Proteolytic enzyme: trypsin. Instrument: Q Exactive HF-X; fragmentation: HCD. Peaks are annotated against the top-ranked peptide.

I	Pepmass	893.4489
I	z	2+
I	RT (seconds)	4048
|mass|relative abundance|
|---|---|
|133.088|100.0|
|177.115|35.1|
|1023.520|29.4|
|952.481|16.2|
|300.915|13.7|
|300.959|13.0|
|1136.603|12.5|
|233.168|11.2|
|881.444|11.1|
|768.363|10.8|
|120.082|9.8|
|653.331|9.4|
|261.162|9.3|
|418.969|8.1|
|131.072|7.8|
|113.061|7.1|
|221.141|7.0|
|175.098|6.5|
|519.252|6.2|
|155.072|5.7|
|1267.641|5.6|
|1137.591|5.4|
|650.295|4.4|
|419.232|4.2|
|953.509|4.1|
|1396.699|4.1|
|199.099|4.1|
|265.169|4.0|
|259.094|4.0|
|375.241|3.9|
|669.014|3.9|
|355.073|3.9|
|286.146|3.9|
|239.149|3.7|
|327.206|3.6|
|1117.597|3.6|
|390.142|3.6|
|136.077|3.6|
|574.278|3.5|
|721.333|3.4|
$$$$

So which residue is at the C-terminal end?
R, that is, arginine.

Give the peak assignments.
120.082  Imm-F
136.077  Imm-Y
233.168  a2+
261.162  b2+
375.241  y3+
519.252  b4+
650.295  b5+
653.331  y5+
768.363  y6+
881.444  y7+
952.481  y8+
1023.520  y9+
1136.603  y10+
1267.641  y11+
1396.699  y12+

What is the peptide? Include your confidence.
* LFEEMIAAIDYDVTR (prob. 99%)

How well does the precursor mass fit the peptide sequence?
Compared with the calculated m/z (893.4400), the error amounts to +9.9 ppm.

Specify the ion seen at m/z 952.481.
m/z: 952.481 | Ion: y8+ | Description: the last 8 residues (AIDYDVTR), charge 1+